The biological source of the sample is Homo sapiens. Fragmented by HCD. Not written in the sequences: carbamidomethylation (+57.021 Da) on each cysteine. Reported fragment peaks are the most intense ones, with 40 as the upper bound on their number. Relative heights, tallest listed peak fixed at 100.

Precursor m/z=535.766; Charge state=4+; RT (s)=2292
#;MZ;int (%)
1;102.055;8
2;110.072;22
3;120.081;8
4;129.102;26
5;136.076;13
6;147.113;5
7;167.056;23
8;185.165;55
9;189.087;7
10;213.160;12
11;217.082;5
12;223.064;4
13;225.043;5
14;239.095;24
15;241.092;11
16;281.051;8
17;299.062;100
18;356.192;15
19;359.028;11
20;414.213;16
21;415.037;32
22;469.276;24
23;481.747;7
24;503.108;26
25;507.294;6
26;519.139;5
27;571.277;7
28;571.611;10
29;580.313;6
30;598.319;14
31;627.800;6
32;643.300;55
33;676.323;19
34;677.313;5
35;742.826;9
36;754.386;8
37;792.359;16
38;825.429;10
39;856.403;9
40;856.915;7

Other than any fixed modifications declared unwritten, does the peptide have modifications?
No.

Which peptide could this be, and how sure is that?
LVSEKVDDYEHAAKYMKN
Confidence: secure, 99%

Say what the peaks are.
102.055: imm. E, 110.072: imm. H, 136.076: imm. Y, 185.165: a(2), 213.160: b(2), 481.747: y(8) 2+, 571.277: y(14) 3+, 571.611: y(14) 3+ 13C, 627.800: y(10) 2+, 643.300: y(16) 3+, 676.323: y(17) 3+, 742.826: y(12) 2+, 754.386: y(6), 792.359: y(13) 2+, 825.429: y(7), 856.403: y(14) 2+

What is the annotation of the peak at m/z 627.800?
The peak at m/z 627.800 is the ion y(10) 2+, which here means the last 10 residues (YEHAAKYMKN), charge 2+.